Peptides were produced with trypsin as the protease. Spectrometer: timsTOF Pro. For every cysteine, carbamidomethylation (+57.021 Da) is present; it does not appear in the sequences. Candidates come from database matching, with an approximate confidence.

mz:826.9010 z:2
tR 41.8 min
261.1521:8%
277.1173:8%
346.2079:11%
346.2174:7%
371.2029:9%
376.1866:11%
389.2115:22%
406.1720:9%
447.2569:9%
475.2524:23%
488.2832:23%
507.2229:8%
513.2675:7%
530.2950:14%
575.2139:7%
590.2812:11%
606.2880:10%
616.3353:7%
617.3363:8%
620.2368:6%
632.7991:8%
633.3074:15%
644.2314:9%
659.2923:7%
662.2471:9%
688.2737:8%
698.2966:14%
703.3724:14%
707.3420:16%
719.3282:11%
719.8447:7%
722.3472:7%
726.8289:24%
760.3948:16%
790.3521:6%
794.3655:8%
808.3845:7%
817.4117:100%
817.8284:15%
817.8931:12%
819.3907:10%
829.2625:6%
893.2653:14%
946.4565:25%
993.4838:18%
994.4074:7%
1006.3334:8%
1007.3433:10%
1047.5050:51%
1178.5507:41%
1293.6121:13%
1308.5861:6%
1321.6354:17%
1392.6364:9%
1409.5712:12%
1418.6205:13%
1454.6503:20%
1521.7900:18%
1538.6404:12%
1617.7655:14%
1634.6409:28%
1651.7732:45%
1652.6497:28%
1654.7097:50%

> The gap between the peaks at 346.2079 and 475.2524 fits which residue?
Taking the difference yields 129.0445, in agreement with glutamate (E), residue mass 129.0426.

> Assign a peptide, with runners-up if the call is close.
VVFEMTEGGSQVQNK
Probability correct: 0.99
Alternatives: none close

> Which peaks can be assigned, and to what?
| m/z | ion |
|---|---|
| 261.15 | y2 |
| 277.12 | int FE |
| 346.21 | b3 |
| 371.20 | y3-H2O |
| 376.19 | int VFE |
| 389.21 | y3 |
| 447.26 | a4 |
| 475.25 | b4 |
| 488.28 | y4 |
| 507.22 | int VFEM |
| 606.29 | b5 |
| 616.34 | y5 |
| 703.37 | y6 |
| 707.34 | b6 |
| 719.33 | y13-NH3(2+) |
| 760.39 | y7 |
| 817.41 | y8 |
| 817.89 | prec-H2O(2+) |
| 946.46 | y9 |
| 1047.51 | y10 |
| 1178.55 | y11 |
| 1392.64 | b13 |
| 1454.65 | y13 |